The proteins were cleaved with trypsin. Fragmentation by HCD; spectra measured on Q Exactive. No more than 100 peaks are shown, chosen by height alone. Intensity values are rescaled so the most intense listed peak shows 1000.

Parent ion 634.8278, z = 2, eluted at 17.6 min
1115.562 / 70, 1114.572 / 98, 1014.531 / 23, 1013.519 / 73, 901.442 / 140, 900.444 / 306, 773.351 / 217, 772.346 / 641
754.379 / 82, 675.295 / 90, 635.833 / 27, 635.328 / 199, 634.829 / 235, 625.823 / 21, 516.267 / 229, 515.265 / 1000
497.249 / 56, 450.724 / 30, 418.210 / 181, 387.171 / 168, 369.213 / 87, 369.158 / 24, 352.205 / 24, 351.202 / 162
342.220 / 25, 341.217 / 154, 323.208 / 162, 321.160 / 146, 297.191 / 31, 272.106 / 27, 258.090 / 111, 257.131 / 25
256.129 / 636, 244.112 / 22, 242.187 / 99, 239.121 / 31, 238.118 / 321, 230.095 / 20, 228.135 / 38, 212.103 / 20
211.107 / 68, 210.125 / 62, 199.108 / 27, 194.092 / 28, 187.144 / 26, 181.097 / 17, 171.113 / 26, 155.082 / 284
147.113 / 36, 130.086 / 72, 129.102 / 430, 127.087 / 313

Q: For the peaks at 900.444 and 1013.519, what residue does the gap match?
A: Taking the difference yields 113.075, in agreement with leucine or isoleucine (L/I), residue mass 113.084.

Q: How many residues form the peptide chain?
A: 11 residues long.

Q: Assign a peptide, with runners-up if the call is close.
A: GPTIKPC[Carbamidomethyl]PPC[Propionamide]K
ID confidence: 90%

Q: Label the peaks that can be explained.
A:
127.087 a2
129.102 y1-H2O
130.086 y1-NH3
147.113 y1
155.082 b2
171.113 internal-PT-CO
181.097 internal-PT-H2O
199.108 internal-PT
228.135 a3
230.095 internal-PC[Carbamidomethyl]-CO
238.118 b3-H2O
239.121 b3-H2O iso1
242.187 internal-IK
244.112 internal-PC[Propionamide]-CO
256.129 b3
257.131 b3 iso1
258.090 internal-PC[Carbamidomethyl]
272.106 internal-PC[Propionamide]
321.160 y2
341.217 a4
342.220 a4 iso1
351.202 b4-H2O
352.205 b4-H2O iso1
369.158 internal-PPC[Propionamide]
369.213 b4
418.210 y3
450.724 y7^2
515.265 y4
516.267 y4 iso1
625.823 precursor-H2O^2
634.829 precursor^2
635.328 precursor^2 iso1
635.833 precursor^2 iso2
675.295 y5
772.346 y6
773.351 y6 iso1
900.444 y7
901.442 y7 iso1
1013.519 y8
1014.531 y8 iso1
1114.572 y9

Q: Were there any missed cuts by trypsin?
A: Zero.

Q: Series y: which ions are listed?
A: y1, y2, y3, y4, y5, y6, y7, y8 and y9.